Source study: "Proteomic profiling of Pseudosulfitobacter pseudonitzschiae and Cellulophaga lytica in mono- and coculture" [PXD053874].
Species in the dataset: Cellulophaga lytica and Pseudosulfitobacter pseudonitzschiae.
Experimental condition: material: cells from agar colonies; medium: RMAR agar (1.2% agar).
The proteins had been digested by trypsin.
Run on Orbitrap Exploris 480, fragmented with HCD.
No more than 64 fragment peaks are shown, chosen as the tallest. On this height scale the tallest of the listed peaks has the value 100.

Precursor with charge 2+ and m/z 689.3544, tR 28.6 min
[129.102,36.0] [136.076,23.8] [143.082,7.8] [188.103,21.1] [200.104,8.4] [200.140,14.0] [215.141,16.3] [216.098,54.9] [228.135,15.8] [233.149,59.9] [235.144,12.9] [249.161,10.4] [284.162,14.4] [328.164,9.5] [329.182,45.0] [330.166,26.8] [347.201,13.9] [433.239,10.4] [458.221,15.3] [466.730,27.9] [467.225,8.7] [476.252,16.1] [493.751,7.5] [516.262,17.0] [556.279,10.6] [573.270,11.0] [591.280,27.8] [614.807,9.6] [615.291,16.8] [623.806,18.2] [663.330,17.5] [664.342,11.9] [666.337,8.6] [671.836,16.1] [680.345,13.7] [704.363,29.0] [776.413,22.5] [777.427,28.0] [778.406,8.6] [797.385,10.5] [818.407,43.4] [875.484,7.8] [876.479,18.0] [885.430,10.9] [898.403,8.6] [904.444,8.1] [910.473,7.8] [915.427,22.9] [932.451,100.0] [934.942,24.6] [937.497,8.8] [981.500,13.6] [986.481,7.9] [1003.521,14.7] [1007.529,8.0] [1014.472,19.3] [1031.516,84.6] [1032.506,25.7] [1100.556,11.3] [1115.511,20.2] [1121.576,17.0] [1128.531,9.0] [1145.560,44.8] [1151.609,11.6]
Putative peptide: KAFEDLNNVNTL (more likely than not) / KAEFDLNNVNTL (less likely)
Fragment assignments (best match): y2 +TL = 233.149, b2 +KA = 200.140, b4 +FE = 476.252, b5 +D = 591.280, b6 +L = 704.363, b7 +N = 818.407, b8 +N = 932.451, b8^2 = 466.730, b9 +V = 1031.516, b9^2 = 516.262, b10 +N = 1145.560, b11^2 +T = 623.806, y2-H2O = 215.141, y3-H2O = 329.182, y3-NH3 = 330.166, y8-NH3 = 885.430, b5-H2O = 573.270, b8-NH3 = 915.427, b10-NH3 = 1128.531, b11-H2O^2 = 614.807, b11-NH3^2 = 615.291, a9 = 1003.521, precursor-H2O^2 = 680.345, int(NT-CO) = 188.103, int(NT) = 216.098, int(LN) = 228.135, int(NNV) = 328.164